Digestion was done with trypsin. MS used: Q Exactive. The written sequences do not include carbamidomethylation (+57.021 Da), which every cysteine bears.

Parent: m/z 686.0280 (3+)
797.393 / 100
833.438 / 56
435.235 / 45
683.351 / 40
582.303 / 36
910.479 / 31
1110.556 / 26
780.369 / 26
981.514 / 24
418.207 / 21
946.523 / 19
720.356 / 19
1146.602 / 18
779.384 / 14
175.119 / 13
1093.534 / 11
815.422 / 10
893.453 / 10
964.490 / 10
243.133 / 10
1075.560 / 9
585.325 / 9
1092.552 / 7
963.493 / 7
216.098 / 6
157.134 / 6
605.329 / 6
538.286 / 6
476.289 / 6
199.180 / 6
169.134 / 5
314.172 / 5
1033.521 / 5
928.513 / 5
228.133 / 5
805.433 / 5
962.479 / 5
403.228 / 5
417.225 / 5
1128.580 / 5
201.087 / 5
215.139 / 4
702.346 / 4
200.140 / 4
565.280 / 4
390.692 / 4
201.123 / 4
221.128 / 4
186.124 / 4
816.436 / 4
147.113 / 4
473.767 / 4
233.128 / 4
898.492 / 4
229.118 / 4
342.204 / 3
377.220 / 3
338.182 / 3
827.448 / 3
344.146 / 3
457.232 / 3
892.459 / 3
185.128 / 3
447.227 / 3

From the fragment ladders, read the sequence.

Since the precursor at m/z 686.0280 has charge 3+, its neutral mass is 2055.062 Da.

Series: y; read from: C-terminus; start: water plus a proton (19.018):
y1 175.119: +156.101 = R
y2 338.182: +163.063 = Y
y3 435.235: +97.053 = P
y4 582.303: +147.068 = F
y5 683.351: +101.048 = T
y6 797.393: +114.042 = N
y7 910.479: +113.086 = L/I
y8 981.514: +71.035 = A
y9 1110.556: +129.042 = E
From the last y ion to the whole peptide (MH+): 945.51 = a stretch of undetermined residues

Series: b; read from: N-terminus; start: a proton (1.007):
b ion 377.220: +376.213 = a stretch of undetermined residues
b ion 476.289: +99.069 = V
b ion 605.329: +129.040 = E
b ion 720.356: +115.027 = D
b ion 833.438: +113.082 = L/I
b ion 946.523: +113.085 = L/I
b ion 1075.560: +129.037 = E
b ion 1146.602: +71.042 = A

What the steps support is <gap 376.213>VEDLLEALNTFPYR; they leave the rest open. Any L could be I.

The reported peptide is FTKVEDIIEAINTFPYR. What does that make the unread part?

376.213 = FTK (calculated 376.211)
The whole peptide comes to 2055.068 Da, against 2055.062 measured.

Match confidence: 99%
Ions assigned:
mz,ion
157.134,int AI-CO
175.119,y1
185.128,int AI
200.140,int IN-CO
201.087,int EA
201.123,int VE-CO
215.139,int IE-CO
216.098,int NT
221.128,a2
228.133,int IN
229.118,int VE
243.133,int IE
314.172,int IEA
338.182,y2
342.204,int DII
344.146,int VED
377.220,b3
417.225,b7++
418.207,y3-NH3
435.235,y3
447.227,y7-NH3++
457.232,int VEDI
473.767,b8++
476.289,b4
538.286,b9++
565.280,y4-NH3
582.303,y4
605.329,b5
683.351,y5
702.346,b6-H2O
720.356,b6
779.384,y6-H2O
780.369,y6-NH3
797.393,y6
815.422,b7-H2O
833.438,b7
892.459,y7-H2O
893.453,y7-NH3
910.479,y7
928.513,b8-H2O
946.523,b8
964.490,y8-NH3
981.514,y8
1075.560,b9
1092.552,y9-H2O
1093.534,y9-NH3
1110.556,y9
1146.602,b10